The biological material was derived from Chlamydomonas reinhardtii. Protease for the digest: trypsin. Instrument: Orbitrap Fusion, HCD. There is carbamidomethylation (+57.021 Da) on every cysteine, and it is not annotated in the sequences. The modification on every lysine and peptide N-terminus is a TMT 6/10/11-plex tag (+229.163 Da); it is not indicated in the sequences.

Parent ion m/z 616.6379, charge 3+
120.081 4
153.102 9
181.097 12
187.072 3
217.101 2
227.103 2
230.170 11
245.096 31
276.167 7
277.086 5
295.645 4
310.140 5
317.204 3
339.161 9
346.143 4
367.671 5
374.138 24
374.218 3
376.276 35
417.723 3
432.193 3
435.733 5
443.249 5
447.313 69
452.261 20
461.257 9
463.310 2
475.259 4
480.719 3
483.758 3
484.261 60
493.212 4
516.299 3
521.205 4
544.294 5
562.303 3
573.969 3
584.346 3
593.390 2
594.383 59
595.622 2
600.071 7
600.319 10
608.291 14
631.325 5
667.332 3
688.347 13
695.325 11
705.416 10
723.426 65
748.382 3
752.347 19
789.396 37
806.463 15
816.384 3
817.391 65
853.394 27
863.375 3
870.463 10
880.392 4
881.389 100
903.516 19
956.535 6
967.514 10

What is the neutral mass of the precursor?
Subtract 1.00728 from the m/z and multiply the result by 3: 1846.892 Da.

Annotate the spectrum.
376.276 -> y1, 447.313 -> y2, 594.383 -> y3, 723.426 -> y4, 870.463 -> y5, 435.733 -> y5^2, 967.514 -> y6, 484.261 -> y6^2, 317.204 -> b1, 461.257 -> b3, 608.291 -> b4, 695.325 -> b5, 752.347 -> b6, 881.389 -> b7, 705.416 -> y4-H2O, 806.463 -> y5-CH4SO, 903.516 -> y6-CH4SO, 452.261 -> y6-CH4SO^2, 475.259 -> y6-H2O^2, 443.249 -> b3-H2O, 544.294 -> b4-CH4SO, 631.325 -> b5-CH4SO, 688.347 -> b6-CH4SO, 817.391 -> b7-CH4SO, 863.375 -> b7-H2O, 667.332 -> a5, 853.394 -> a7, 187.072 -> int GE, 217.101 -> int PM(ox)-CO, 227.103 -> int EP, 245.096 -> int PM(ox), 277.086 -> int M(ox)E, 374.138 -> int EPM(ox), 521.205 -> int PM(ox)EF, 120.081 -> immonium F, 230.170 -> cleaved tag

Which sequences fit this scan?
SGSM(ox)SGEPM(ox)EFAK
Match confidence: confident, 99%

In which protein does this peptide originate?
VWFA domain-containing protein (CHLRE_08g364300v5, A0A2K3DGS4), residues 333 to 345.